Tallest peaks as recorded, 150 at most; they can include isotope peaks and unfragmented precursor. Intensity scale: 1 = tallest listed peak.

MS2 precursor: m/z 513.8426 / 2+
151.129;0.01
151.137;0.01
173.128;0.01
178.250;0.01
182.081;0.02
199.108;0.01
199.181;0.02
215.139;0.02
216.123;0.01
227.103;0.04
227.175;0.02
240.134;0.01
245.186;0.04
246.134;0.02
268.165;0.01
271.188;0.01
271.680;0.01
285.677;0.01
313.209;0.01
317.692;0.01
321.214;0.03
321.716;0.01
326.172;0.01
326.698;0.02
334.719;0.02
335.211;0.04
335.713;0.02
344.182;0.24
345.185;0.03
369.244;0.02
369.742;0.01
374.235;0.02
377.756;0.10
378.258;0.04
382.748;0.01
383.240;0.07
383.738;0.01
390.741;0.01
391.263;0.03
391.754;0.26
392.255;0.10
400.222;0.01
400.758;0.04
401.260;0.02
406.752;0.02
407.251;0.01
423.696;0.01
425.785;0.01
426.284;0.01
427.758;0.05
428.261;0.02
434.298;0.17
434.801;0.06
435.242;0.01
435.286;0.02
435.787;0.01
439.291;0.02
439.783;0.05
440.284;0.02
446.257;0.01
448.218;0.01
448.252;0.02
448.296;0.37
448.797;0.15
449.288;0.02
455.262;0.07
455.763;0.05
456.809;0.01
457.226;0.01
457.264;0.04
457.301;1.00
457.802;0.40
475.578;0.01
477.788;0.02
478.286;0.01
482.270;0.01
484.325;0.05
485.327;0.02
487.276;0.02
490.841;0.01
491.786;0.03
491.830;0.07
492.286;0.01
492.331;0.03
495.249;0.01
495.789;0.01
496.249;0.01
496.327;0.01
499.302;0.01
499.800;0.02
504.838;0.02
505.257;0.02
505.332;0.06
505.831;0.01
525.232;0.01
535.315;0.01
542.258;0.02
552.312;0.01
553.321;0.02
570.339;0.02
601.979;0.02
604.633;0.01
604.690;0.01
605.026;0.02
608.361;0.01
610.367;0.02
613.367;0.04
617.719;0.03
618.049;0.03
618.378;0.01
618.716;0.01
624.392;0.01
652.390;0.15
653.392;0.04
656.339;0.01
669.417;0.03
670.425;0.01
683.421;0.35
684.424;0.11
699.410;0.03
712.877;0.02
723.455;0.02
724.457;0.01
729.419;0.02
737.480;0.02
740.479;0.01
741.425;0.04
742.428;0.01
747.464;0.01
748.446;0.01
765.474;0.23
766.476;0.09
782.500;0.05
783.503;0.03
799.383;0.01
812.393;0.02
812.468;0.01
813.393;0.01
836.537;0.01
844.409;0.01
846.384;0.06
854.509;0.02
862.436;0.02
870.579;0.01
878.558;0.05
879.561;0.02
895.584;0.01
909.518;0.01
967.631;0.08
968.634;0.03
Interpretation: RRVGTVLLI 99%
Chemical formula: C46H87N15O11; Mass error: -0.3 ppm; Intensity explained: 31%; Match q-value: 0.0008; Species: Homo sapiens; Measured neutral mass: 1025.671 Da
Annotated peaks: [(227.18, "y2-H2O"), (245.19, "y2"), (285.68, "b5^2"), (313.21, "b2"), (326.70, "b6-NH3^2"), (335.21, "b6^2"), (335.71, "b6^2+i"), (382.75, "b7-H2O^2"), (383.24, "b7-NH3^2"), (383.74, "b7-NH3^2+i"), (391.75, "b7^2"), (392.26, "b7^2+i"), (439.29, "b8-H2O^2"), (439.78, "b8-NH3^2"), (440.28, "b8-NH3^2+i"), (448.30, "b8^2"), (448.80, "b8^2+i"), (504.84, "precursor-H2O^2"), (505.33, "precursor-NH3^2"), (505.83, "precursor-NH3^2+i"), (553.32, "b5-NH3"), (652.39, "b6-NH3"), (653.39, "b6-NH3+i"), (669.42, "b6"), (670.43, "b6+i"), (765.47, "b7-NH3"), (766.48, "b7-NH3+i"), (782.50, "b7"), (783.50, "b7+i"), (870.58, "y8"), (878.56, "b8-NH3"), (879.56, "b8-NH3+i"), (895.58, "b8")]

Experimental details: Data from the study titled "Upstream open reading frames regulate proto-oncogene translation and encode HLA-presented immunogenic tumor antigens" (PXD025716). Sample source (organism): Homo sapiens. Sample conditions: material: CD34-enriched hematopoietic progenitor cells from mobilized blood; clinical group: benign (no hematological malignancy); extract: HLA class I peptides (W6/32 immunoaffinity); method: nano-LC-MS/MS, Orbitrap Fusion Lumos, CID, positive. No digest: the peptides were measured without adding a protease. Fragmentation used: CID.